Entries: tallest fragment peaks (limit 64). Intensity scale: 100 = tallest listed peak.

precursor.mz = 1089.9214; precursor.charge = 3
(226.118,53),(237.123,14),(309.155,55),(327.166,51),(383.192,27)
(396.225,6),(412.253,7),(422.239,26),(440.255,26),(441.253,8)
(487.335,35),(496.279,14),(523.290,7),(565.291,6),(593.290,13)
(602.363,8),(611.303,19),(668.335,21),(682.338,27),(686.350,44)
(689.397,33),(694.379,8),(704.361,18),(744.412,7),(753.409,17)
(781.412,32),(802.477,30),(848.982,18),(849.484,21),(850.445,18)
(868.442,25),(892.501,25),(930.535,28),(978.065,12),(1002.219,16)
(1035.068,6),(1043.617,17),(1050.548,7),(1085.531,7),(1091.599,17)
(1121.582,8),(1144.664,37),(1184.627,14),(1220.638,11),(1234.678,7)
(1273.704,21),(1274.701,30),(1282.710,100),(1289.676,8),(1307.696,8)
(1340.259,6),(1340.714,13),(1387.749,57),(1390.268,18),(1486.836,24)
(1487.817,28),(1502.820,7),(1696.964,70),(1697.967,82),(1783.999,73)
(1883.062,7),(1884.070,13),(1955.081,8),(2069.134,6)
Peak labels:
487.335 → y4
602.363 → y5
689.397 → y6
802.477 → y7
930.535 → y8
1043.617 → y9
1144.664 → y10
1273.704 → y11
1387.749 → y12
694.379 → y12++
1486.836 → y13
1696.964 → y15
848.982 → y15++
1783.999 → y16
892.501 → y16++
1883.062 → y17
2069.134 → y19
1035.068 → y19++
1091.599 → y20++
1184.627 → y22++
1282.710 → y24++
704.361 → b6
686.350 → b6-H2O
237.123 → a2
226.118 → PQ internal
309.155 → TPQ-H2O internal
327.166 → TPQ internal
383.192 → PVGE internal
496.279 → PVGEL internal
611.303 → PVGELD internal
849.484 → y15++ isotope
1274.701 → y11 isotope
1697.967 → y15 isotope
1884.070 → y17 isotope
Best candidate: YTPQTLPVGELDAVSPIVNETLQLSDALKR
Est. probability: 99%
Modifications: none; Formula: C145H239N37O48; Monoisotopic mass: 3266.7398 Da; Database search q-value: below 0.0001; From protein: Histone-lysine N-methyltransferase SETD1B (SETD1B, Q9UPS6); Protein positions: 197-226; Measured neutral mass: 3266.742 Da

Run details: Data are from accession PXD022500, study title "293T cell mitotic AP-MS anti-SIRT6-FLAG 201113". This one is from Homo sapiens. The protein sample was treated with trypsin for digestion. Acquisition: HCD on Q Exactive HF.